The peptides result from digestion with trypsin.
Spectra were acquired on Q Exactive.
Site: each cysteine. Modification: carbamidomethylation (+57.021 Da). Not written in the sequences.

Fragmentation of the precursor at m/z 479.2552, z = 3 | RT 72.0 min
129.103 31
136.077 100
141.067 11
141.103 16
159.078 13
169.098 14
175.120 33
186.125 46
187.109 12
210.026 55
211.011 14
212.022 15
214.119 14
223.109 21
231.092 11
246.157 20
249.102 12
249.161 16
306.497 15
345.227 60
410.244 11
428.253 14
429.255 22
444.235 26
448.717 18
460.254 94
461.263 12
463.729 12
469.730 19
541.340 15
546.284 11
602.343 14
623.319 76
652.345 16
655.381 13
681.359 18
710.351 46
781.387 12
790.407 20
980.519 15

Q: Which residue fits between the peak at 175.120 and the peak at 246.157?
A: Delta = 71.037; match: alanine (A) (residue mass 71.037).

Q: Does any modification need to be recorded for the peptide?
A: Nope.

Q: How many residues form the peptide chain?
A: A total of 13 residues.

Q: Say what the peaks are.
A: 136.08 imm. Y | 159.08 a2 | 175.12 y1 | 246.16 y2 | 345.23 y3 | 410.24 b4-H2O | 428.25 b4 | 460.25 y4 | 541.34 b5 | 623.32 y5 | 655.38 b6 | 710.35 y6 | 781.39 y7

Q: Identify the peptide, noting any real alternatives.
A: ADKLLNASYDVAR (99%)

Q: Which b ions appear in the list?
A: b4, b5 and b6.

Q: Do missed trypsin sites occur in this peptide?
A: 1, on the C-terminal side of K3.